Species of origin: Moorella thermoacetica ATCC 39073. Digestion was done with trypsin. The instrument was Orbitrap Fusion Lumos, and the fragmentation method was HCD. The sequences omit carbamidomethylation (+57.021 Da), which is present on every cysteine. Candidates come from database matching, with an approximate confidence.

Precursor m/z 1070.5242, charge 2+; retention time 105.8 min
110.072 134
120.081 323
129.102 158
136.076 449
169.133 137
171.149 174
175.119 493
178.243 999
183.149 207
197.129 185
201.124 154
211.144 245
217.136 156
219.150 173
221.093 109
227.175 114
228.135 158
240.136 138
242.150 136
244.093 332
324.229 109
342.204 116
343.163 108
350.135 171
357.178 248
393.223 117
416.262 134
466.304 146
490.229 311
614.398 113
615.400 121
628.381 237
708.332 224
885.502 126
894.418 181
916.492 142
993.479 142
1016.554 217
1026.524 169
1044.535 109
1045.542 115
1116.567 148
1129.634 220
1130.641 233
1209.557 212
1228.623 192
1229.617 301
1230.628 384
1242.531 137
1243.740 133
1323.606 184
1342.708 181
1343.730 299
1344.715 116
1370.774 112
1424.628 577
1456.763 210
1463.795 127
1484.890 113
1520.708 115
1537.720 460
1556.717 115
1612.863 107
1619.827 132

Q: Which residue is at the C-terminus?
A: The residue is arginine (R).

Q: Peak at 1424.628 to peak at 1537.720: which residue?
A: The peaks are 113.092 apart, matching leucine or isoleucine (L/I) with residue mass 113.084.

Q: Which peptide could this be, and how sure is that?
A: FVQDIITNSEVWGEEAFR 99%

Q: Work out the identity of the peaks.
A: imm(F) 120.081, y1 175.119, a2 219.150, int(DII) 342.204, int(VQD) 343.163, int(QDI) 357.178, y3 393.223, b4 490.229, y6 708.332, y7 894.418, y8 993.479, y10 1209.557, b11-H2O 1228.623, b11-NH3 1229.617, b11-NH3 iso1 1230.628, y11 1323.606, y12 1424.628, y13-NH3 1520.708, y13 1537.720

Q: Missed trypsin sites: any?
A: Zero.

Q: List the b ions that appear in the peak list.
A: b4.